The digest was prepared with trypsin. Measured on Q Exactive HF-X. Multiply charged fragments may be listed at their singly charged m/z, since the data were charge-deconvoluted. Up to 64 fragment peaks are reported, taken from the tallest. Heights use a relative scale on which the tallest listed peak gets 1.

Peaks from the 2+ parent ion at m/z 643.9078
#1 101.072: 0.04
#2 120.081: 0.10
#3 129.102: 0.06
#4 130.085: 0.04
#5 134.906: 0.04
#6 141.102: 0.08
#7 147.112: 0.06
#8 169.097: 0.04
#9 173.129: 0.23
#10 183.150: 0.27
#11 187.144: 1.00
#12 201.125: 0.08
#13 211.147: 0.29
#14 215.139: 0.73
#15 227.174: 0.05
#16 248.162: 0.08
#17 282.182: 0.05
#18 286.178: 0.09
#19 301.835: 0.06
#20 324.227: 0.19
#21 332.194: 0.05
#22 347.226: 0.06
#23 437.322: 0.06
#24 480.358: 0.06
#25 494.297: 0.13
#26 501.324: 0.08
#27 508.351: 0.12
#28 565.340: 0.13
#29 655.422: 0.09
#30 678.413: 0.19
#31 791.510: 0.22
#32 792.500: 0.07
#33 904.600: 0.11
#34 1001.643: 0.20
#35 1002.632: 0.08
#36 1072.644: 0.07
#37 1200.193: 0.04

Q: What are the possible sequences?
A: TLAPLLLAFVTK (confident, 99%)

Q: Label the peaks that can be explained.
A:
147.112 y1
248.162 y2
347.226 y3
494.297 y4
565.340 y5
678.413 y6
791.510 y7
904.600 y8
1001.643 y9
501.324 y9(2+)
215.139 b2
286.178 b3
129.102 y1-H2O
130.085 y1-NH3
187.144 a2
141.102 internal-AP-CO
169.097 internal-AP
173.129 internal-VT-CO
183.150 internal-PL-CO
201.125 internal-VT
211.147 internal-PL
282.182 internal-LAP
324.227 internal-PLL
508.351 internal-PLLLA
655.422 internal-PLLLAF
120.081 immonium F